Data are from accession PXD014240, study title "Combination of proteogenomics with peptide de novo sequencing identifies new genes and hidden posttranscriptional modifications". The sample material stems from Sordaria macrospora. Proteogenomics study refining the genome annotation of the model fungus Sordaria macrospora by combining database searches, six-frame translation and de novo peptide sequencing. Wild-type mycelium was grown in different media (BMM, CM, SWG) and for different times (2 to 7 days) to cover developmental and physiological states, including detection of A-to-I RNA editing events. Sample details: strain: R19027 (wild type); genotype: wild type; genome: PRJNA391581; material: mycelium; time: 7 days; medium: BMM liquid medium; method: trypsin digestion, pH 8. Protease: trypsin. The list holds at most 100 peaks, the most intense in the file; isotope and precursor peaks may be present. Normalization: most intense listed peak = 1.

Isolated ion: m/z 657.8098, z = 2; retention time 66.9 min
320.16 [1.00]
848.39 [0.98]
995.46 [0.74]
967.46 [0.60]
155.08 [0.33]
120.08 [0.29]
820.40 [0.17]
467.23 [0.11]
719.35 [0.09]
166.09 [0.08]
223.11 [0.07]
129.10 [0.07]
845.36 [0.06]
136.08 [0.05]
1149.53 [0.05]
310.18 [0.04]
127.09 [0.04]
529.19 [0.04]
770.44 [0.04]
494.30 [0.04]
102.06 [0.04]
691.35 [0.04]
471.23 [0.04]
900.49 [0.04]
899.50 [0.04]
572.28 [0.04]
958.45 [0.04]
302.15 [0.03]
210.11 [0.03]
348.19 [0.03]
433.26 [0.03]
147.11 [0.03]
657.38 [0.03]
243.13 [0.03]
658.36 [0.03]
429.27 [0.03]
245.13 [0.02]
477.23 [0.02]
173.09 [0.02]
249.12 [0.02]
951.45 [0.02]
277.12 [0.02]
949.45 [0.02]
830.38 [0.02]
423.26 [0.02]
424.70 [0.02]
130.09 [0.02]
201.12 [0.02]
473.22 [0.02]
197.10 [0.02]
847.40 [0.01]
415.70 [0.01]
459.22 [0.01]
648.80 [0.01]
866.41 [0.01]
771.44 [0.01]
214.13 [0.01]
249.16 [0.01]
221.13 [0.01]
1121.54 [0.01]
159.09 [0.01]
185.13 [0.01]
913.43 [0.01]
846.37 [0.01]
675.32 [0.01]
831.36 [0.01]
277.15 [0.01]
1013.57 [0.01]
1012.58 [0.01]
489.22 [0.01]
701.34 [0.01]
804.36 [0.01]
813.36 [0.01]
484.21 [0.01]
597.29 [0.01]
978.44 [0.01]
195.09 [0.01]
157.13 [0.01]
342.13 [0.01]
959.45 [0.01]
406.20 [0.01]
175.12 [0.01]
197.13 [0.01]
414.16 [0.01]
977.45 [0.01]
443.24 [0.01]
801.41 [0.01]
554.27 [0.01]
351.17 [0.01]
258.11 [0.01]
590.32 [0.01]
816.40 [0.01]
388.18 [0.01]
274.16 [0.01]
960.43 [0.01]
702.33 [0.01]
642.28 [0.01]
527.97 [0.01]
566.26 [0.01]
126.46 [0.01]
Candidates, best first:
  GRQETFEFPGF (confidence 0.99)
Mods: none
Calculated monoisotopic mass: 1313.6041 Da
Cleavages seen: 8 of 10
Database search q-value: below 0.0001
From protein: Ketoreductase domain-containing protein (SMACR_07442, A0A8S8ZNJ4)
Residues: 362-372
Precursor neutral mass: 1313.605 Da
What each peak is: y3 = 320.16 | b7 = 848.39 | b8 = 995.46 | a8 = 967.46 | PG internal = 155.08 | imm(F) = 120.08 | a7 = 820.40 | y4 = 467.23 | b6 = 719.35 | y1 = 166.09 | y2 = 223.11 | b10 = 1149.53 | PG-CO internal = 127.09 | imm(E) = 102.06 | a6 = 691.35 | b4 = 471.23 | b5 = 572.28 | y3-H2O = 302.15 | FP internal = 245.13 | TF internal = 249.12 | FE internal = 277.12 | b7-H2O = 830.38 | b7++ = 424.70 | b2-NH3 = 197.10 | b7-H2O++ = 415.70 | precursor-H2O++ = 648.80 | b2 = 214.13 | TF-CO internal = 221.13 | a10 = 1121.54 | b7-NH3 = 831.36 | b8-H2O++ = 489.22 | b6-H2O = 701.34 | b8-NH3 = 978.44 | b8-H2O = 977.45 | a4 = 443.24 | b5-H2O = 554.27 | b6-H2O++ = 351.17 | QE internal = 258.11 | b10-H2O++ = 566.26